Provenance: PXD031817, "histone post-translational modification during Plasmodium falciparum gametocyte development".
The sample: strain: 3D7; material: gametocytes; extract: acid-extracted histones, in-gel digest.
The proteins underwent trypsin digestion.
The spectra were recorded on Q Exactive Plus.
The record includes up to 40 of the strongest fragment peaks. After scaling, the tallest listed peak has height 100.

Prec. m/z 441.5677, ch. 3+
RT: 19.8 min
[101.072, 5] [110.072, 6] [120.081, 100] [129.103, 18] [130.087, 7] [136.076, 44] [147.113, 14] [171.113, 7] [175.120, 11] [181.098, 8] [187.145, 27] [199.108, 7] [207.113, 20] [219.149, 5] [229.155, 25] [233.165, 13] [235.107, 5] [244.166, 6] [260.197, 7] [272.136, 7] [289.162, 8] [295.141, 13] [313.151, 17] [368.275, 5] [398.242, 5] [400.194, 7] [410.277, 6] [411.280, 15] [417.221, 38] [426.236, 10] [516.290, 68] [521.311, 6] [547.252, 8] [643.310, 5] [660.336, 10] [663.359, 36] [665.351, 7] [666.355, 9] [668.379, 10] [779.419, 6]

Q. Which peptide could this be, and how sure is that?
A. YAPTNLFVQNR (prob. 0.99)

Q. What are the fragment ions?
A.
imm(F): 120.081
y4: 516.290
imm(Y): 136.076
y3: 417.221
y5: 663.359
a2: 207.113
internal PTN: 313.151
internal PTN-H2O: 295.141
y1: 175.120
internal PTNL: 426.236
b6: 660.336
b5: 547.252
y2: 289.162
internal PT-H2O: 181.098
y3-NH3: 400.194
internal PT-CO: 171.113
internal PT: 199.108
y2-NH3: 272.136
imm(Q): 101.072
b2: 235.107
b6-NH3: 643.310

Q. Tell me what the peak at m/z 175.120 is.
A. The ion y1 accounts for m/z 175.120: the last residue (R), charge 1+.

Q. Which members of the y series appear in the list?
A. y1, y2, y3, y4 and y5.

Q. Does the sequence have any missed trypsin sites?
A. Zero.

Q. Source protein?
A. Osmiophilic body protein G377 (PF3D7_1250100, Q8I4T3), residues 2499 to 2509.